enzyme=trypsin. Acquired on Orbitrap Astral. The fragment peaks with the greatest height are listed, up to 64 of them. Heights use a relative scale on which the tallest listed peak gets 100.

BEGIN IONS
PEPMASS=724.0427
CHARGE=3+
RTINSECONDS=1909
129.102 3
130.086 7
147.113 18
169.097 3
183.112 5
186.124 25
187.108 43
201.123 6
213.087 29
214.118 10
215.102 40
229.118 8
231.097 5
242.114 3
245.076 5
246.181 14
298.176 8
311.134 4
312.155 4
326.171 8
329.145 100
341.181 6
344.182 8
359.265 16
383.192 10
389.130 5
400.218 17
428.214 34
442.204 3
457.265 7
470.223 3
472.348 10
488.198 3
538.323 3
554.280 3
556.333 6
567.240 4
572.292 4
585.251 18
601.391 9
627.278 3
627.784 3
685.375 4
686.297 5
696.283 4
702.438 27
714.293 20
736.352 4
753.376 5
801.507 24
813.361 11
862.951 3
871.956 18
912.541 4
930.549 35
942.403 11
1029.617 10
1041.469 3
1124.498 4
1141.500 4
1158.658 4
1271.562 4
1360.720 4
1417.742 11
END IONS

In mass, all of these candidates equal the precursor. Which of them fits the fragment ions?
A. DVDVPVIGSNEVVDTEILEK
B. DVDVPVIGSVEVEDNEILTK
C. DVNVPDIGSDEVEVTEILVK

Answer: C, DVNVPDIGSDEVEVTEILVK.

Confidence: almost certain, 99%
Peak assignments:
329.145,b(3)+
187.108,a(2)+
215.102,b(2)+
930.549,y(8)+
428.214,b(4)+
213.087,int(PD)
702.438,y(6)+
186.124,int(VN-CO)
801.507,y(7)+
147.113,y(1)+
871.956,y(16)++
585.251,int(PDIGSD)
400.218,a(4)+
359.265,y(3)+
246.181,y(2)+
1417.742,y(13)+
1029.617,y(9)+
472.348,y(4)+
214.118,int(VN)
383.192,int(PDIG)
601.391,y(5)+
229.118,int(DI)
344.182,int(TEI)
326.171,int(PDI)
130.086,y(1)-NH3+
457.265,y(8)-NH3++
201.123,int(VT)
389.130,int(GSDE)
231.097,int(TE)
183.112,int(VT-H2O)
245.076,int(DE)
753.376,b(7)+
1141.500,b(11)+
1360.720,y(12)+
912.541,y(8)-H2O+
311.134,b(3)-H2O+
1158.658,y(10)+
312.155,int(VPD)
736.352,b(7)-NH3+
862.951,y(16)-H2O++
129.102,y(1)-H2O+
470.223,int(PDIGS)